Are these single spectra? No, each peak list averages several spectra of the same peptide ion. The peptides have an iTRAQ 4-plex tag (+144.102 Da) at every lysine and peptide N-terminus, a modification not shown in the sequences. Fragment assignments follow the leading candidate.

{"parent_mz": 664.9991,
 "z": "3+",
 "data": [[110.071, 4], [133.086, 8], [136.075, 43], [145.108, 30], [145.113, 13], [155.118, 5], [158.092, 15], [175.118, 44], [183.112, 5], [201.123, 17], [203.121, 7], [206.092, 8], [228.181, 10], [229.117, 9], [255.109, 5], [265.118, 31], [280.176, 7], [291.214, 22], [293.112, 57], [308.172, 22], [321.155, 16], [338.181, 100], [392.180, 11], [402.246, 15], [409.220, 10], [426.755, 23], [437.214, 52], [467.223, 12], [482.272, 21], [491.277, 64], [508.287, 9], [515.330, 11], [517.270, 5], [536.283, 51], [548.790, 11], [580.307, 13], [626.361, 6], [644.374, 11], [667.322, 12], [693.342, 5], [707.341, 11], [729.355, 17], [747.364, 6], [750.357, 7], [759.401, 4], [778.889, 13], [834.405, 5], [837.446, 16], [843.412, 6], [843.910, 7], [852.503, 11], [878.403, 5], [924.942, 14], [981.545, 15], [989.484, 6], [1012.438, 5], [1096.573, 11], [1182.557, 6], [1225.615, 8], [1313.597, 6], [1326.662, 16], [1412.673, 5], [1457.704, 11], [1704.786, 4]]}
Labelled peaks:
  175.12 y1 +R
  338.18 y2 +Y
  467.22 y3 +E
  580.31 y4 +I
  852.50 y5 +K
  426.76 y5++
  981.55 y6 +E
  491.28 y6++
  1096.57 y7 +D
  548.79 y7++
  1225.62 y8 +E
  1326.66 y9 +T
  1457.70 y10 +M
  729.36 y10++
  778.89 y11++ +V
  843.41 y12++ +E
  308.17 b1 +Y
  437.21 b2 +E
  536.28 b3 +V
  667.32 b4 +M
  1012.44 b7 +TED
  707.34 b9++ +EK
  158.09 y1-NH3
  321.16 y2-NH3
  482.27 y6-H2O++
  834.41 y12-H2O++
  750.36 b5-H2O
  280.18 a1
  409.22 a2
  508.29 a3
  201.12 int. EV-CO
  229.12 int. EV
  265.12 int. EY-CO
  293.11 int. EY
  402.25 int. EK
  515.33 int. EKI
  517.27 int. DEK
  644.37 int. EKIE
  136.08 Imm-Y
  145.11 intact tag
  843.91 y12++ M+1
Ranking:
* YEVMTEDEKIEYR (0.99)
Elemental formula: C82[13C]6H137N19[15N]2O29S
Monoisotopic mass: 1991.9754 Da
Order taken from the database: none

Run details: Sampled organism(s): Plasmodium falciparum. Peptides were fragmented with HCD.